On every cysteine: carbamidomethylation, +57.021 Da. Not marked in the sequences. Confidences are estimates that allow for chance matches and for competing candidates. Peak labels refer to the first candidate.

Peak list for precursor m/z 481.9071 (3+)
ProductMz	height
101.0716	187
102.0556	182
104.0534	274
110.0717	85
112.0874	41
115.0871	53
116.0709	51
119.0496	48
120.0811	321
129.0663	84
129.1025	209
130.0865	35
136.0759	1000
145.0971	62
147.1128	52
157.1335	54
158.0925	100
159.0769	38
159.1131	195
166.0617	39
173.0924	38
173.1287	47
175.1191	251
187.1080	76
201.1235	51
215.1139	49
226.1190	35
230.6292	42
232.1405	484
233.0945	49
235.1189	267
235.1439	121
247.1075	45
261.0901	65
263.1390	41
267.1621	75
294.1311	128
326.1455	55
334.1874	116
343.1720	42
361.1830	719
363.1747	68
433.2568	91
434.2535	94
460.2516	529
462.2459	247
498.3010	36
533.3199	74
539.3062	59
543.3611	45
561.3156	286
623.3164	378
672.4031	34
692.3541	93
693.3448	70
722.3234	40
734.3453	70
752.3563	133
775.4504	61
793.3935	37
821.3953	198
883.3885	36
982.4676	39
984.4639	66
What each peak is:
- y1 +R, 175.1191
- y2 +G, 232.1405
- y3 +E, 361.1830
- y4 +V, 460.2516
- y4^2, 230.6292
- y5 +Y, 623.3164
- y6 +E, 752.3563
- y8 +VM, 982.4676
- b2 +GA, 129.0663
- b3 +P, 226.1190
- b4 +H, 363.1747
- b5 +V, 462.2459
- b6 +V, 561.3156
- b7 +M, 692.3541
- b8 +E, 821.3953
- b9 +Y, 984.4639
- y1-NH3, 158.0925
- y2-NH3, 215.1139
- y3-H2O, 343.1720
- y6-H2O, 734.3453
- a2, 101.0716
- a5, 434.2535
- a6, 533.3199
- ME-CO internal, 233.0945
- PH internal, 235.1189
- YV-CO internal, 235.1439
- ME internal, 261.0901
- YV internal, 263.1390
- PHV internal, 334.1874
- PHVV internal, 433.2568
- E immonium, 102.0556
- M immonium, 104.0534
- H immonium, 110.0717
- R-NH3 immonium, 112.0874
- Y immonium, 136.0759
Call: GAPHVVMEYVEGR - 99%
PTMs: none; Molecular formula: C63H98N18O19S; Theoretical neutral mass: 1442.6976 Da; Error: +1.3 ppm; Matched intensity: 76%; Backbone bonds with an ion: 11 of 12; From protein: Serine/threonine protein kinase (MXAN_7371, Q1CVU5); Residues: 102-114; Species: Myxococcus xanthus; Measured neutral mass: 1442.699 Da

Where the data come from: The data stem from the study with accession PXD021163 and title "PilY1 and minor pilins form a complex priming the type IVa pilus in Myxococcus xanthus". The sample was sourced from Myxococcus xanthus DK 1622. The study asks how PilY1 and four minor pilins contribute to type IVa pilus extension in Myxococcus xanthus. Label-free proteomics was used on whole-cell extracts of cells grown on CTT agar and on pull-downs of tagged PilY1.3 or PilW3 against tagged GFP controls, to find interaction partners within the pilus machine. Conditions of this sample: strain: DK1622 derivative. The protease used was trypsin. Analysis was carried out on Q Exactive.